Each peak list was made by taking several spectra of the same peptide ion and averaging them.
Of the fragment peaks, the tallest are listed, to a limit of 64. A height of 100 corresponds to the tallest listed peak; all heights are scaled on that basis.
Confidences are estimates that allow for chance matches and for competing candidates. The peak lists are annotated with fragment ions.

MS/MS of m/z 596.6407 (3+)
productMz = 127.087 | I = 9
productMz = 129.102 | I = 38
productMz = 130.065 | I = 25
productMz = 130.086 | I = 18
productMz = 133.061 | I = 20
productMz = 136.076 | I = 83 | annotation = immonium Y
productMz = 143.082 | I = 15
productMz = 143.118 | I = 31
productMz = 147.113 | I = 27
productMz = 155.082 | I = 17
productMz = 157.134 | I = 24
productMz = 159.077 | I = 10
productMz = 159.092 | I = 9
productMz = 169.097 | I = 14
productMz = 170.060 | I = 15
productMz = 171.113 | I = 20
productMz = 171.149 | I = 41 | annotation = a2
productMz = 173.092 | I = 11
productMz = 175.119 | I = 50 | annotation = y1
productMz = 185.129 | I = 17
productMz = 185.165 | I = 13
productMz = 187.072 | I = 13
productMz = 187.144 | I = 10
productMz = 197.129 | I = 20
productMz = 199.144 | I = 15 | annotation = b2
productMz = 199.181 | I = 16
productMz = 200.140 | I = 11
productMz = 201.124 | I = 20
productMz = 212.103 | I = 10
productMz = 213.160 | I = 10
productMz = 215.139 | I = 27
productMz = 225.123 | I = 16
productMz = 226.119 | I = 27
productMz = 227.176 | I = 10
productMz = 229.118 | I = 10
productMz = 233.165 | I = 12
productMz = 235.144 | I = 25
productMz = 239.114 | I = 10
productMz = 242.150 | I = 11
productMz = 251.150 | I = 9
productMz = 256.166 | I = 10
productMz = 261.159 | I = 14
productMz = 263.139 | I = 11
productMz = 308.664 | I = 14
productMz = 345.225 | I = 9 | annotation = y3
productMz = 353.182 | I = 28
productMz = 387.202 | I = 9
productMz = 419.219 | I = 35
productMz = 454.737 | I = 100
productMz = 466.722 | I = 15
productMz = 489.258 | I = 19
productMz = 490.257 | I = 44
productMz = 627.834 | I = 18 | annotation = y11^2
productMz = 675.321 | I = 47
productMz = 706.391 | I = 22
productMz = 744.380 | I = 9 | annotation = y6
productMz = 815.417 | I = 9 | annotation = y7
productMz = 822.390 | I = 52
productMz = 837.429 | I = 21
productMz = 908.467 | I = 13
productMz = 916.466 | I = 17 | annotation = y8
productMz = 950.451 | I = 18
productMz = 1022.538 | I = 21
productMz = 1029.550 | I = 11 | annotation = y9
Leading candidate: VVYGDPQLTAHFDAVR, high
PTMs: none | Calculated monoisotopic mass: 1786.9002 Da | Explained intensity: 19% | Bonds covered: 8 of 15 | Source protein: Bifunctional glutamine synthetase adenylyltransferase/adenylyl-removing enzyme (glnE, P30870) | Order not fixed by the main ion series: Y3-D5, P6-Q7, H11-D13, A14-V15

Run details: This sample is of Escherichia coli origin. The peptide ions were fragmented by HCD.